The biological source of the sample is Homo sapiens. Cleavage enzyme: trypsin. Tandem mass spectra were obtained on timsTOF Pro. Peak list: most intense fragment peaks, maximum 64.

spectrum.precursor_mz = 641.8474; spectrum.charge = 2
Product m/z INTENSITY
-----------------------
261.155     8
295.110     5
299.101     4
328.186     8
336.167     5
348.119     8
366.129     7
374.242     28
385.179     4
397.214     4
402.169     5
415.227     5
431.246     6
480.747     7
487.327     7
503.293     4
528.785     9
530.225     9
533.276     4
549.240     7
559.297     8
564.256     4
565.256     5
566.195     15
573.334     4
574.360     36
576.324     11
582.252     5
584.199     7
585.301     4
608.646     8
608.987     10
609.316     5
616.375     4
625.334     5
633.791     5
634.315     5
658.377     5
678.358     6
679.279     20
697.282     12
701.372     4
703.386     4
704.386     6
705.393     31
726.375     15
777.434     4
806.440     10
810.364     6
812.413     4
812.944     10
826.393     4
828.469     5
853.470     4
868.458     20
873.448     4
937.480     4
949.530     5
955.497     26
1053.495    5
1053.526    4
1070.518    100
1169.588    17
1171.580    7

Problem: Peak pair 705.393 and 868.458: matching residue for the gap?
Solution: The interval measures 163.065 and matches tyrosine (Y), residue mass 163.063.

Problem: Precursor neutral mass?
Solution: That works out to 1281.680 Da: (m/z − 1.00728) × 2.

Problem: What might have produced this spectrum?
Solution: LVDSYMSIINK
Probability: 0.99

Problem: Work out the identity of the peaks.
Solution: [(1070.518, "y9+"), (574.360, "y5+"), (705.393, "y6+"), (374.242, "y3+"), (955.497, "y8+"), (868.458, "y7+"), (1169.588, "y10+"), (348.119, "int. DSY-H2O"), (261.155, "y2+"), (328.186, "b3+"), (366.129, "int. DSY"), (487.327, "y4+"), (1053.495, "y9-NH3+"), (295.110, "int. YM"), (585.301, "y10++"), (397.214, "b4-H2O+"), (937.480, "y8-H2O+")]

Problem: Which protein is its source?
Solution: Dynamin-3 (DNM3, Q9UQ16), residues 665 to 675.